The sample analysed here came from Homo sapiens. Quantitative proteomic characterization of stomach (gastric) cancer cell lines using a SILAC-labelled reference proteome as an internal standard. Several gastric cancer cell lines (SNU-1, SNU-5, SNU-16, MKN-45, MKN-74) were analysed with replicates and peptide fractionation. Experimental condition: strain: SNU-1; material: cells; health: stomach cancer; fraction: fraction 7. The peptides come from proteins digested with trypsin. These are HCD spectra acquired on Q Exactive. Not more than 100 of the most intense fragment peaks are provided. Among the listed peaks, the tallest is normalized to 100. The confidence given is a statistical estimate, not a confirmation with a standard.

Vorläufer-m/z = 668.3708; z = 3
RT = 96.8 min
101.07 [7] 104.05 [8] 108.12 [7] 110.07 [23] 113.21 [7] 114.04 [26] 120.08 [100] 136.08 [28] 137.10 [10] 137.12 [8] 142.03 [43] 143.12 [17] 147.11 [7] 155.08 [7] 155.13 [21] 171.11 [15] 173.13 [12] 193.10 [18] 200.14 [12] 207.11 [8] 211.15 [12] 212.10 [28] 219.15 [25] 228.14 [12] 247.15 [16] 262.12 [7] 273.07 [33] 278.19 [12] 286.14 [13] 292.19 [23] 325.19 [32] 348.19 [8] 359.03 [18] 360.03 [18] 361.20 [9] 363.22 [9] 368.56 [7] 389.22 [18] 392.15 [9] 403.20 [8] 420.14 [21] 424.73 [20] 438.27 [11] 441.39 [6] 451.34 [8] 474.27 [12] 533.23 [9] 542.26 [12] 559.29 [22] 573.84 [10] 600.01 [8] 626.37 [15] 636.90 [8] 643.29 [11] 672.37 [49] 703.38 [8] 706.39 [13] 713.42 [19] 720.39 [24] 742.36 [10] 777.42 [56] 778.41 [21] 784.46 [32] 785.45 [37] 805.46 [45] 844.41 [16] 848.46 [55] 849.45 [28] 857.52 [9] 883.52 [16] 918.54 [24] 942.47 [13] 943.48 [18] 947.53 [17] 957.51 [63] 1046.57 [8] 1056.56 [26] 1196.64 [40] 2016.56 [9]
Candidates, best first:
1) IPNIYAIGDVVAGPM[+15.9949]LAHK[+8.0142] (0.98)
Molecular formula: C85[13C]6H147N21[15N]2O25S
Theoretical neutral mass: 2002.0801 Da
Precursor error: +5.2 ppm
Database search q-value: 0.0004
Protein match: Dihydrolipoyl dehydrogenase, mitochondrial (DLD, P09622)
Protein positions: 347-365
Protein's organism: Homo sapiens
Measured neutral mass: 2002.091 Da
Stretches of unproven order: I1-P2, Y5-A6, G8-D9, P14-L16
Ion assignments:
- 104.05: immonium M
- 110.07: immonium H
- 136.08: immonium Y
- 137.12: y1-H2O
- 155.13: y1
- 211.15: b2
- 228.14: int(VAG)
- 286.14: int(IGD)
- 292.19: y2
- 325.19: b3
- 348.19: int(IYA)
- 363.22: y3
- 389.22: y7++
- 424.73: y8++
- 438.27: b4
- 474.27: y9++
- 559.29: int(PNIYA)
- 672.37: b6
- 703.38: y6-NH3
- 713.42: y7-CH4SO
- 720.39: y6
- 777.42: y7
- 784.46: y8-CH4SO
- 785.45: b7
- 848.46: y8
- 883.52: y9-CH4SO
- 947.53: y9
- 957.51: b9
- 1056.56: b10